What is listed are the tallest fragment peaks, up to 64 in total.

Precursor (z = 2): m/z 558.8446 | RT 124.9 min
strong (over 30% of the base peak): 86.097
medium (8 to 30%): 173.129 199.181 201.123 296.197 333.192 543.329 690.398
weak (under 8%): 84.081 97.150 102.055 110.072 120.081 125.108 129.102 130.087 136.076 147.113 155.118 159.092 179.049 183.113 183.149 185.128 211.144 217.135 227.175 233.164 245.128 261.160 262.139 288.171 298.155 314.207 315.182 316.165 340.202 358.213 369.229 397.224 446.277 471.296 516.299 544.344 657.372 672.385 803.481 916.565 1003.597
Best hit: LSIIFPLWK, probability 99%
Formula: C58H89N11O11
Calculated monoisotopic mass: 1115.6743 Da
Mass error: +0.3 ppm
Source protein: Phosphatidylinositol 4-phosphate 3-kinase C2 domain-containing subunit alpha (Pik3c2a, Q61194)
Position in protein: 1473-1481
Taxon: Mus musculus
Measured neutral mass: 1115.675 Da
Residues whose order the peaks leave open: none
Annotation: imm(K-NH3) = 84.08 | imm(L/I) = 86.10 | imm(F) = 120.08 | y1-H2O = 129.10 | y1-NH3 = 130.09 | y1 = 147.11 | imm(W) = 159.09 | a2 = 173.13 | b2-H2O = 183.11 | int PL-CO = 183.15 | int II-CO = 199.18 | b2 = 201.12 | int PL = 211.14 | int FP-CO = 217.14 | int II = 227.18 | int IF-CO = 233.16 | int FP = 245.13 | int IF = 261.16 | b3-H2O = 296.20 | b3 = 314.21 | y2-H2O = 315.18 | y2-NH3 = 316.17 | y2 = 333.19 | int IFP = 358.21 | int PLW = 397.22 | y3 = 446.28 | int IIFP = 471.30 | y4 = 543.33 | y5 = 690.40 | y6 = 803.48 | y7 = 916.57 | y8 = 1003.60

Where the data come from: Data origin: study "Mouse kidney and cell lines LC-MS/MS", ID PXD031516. This one is from Mus musculus. The sample: genotype: wild type. Digestion: trypsin. Precursors were fragmented using HCD.